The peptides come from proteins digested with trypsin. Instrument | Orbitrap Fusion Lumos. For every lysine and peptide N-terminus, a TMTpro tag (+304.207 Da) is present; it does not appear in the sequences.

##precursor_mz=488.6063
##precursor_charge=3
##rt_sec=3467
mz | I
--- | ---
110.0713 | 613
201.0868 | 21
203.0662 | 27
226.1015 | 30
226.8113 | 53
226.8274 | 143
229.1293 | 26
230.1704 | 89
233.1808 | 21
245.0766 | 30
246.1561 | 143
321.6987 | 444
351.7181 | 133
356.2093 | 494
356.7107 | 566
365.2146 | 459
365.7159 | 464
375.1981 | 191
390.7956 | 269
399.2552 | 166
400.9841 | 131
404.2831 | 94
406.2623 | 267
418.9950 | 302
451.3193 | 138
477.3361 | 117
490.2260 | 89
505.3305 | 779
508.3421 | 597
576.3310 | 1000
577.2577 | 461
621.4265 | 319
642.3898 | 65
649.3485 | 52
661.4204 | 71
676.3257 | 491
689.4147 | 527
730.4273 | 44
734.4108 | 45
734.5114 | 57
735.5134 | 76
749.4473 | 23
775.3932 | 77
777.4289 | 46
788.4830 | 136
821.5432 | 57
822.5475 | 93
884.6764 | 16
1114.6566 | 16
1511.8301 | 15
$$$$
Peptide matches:
1) VGDIVVSDEAR, 0.99
Modified residues: only the fixed ones
Calculated monoisotopic mass: 1462.7952 Da
Precursor mass error: +1.3 ppm
Bond coverage: 8 of 10
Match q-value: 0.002
Residues whose order the peaks leave open: G2-D3, A10-R11
Assignments:
ion	m/z
y(2)	246.16
y(3)	375.20
y(4)	490.23
y(5)	577.26
y(6)	676.33
y(7)	775.39
b(1)	404.28
b(3)	576.33
b(4)	689.41
b(5)	788.48
y(2)-17	229.13
a(4)	661.42